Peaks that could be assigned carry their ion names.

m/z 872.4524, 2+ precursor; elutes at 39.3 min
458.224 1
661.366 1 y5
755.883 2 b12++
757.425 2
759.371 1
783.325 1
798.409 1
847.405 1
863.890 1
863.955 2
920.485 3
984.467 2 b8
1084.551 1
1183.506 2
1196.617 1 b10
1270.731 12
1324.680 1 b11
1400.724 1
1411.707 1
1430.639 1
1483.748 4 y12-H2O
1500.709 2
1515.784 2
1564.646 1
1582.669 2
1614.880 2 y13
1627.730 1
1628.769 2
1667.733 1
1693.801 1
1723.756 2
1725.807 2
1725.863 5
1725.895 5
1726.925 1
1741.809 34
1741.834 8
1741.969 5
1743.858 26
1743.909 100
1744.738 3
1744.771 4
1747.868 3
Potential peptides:
1) ELRNENIDVIQWSK	90%
Explained intensity: 5%; Backbone bonds with an ion: 6 of 13; Protein match: Transcription termination/antitermination protein NusA (nusA, A0A3M7LHM1); Location: 268-281; Species: Chryseobacterium nematophagum; Observed mass: 1742.890 Da; Residues whose order the peaks leave open: L2-D8, S13-K14

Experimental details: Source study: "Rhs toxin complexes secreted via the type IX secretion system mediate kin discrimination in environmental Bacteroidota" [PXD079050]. Species of origin: Chryseobacterium nematophagum. The protein sample was treated with trypsin for digestion. Note that the instrument was timsTOF HT.